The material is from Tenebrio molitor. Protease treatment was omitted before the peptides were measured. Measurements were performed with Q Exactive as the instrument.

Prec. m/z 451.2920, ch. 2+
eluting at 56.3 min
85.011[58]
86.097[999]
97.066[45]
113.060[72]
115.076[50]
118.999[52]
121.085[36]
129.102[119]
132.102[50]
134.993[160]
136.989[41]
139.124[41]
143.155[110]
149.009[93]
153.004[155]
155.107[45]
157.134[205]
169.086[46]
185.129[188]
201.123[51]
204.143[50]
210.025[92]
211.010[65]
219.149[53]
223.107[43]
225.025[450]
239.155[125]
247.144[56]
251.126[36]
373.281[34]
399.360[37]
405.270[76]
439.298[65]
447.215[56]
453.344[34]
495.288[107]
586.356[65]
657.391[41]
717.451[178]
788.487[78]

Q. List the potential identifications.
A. IASSGLKIL - 0.99

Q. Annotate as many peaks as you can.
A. y1 (132.102) | y3 (373.281) | y7 (717.451) | y8 (788.487) | b2 (185.129) | b7 (657.391) | a2 (157.134) | imm. L/I (86.097)

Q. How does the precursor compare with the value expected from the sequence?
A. Compared with the calculated m/z (451.2895), the error amounts to +5.6 ppm.

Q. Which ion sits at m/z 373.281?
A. m/z 373.281 corresponds to y3, i.e. the last 3 residues (KIL), charge 1+.

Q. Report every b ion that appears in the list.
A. b2 and b7.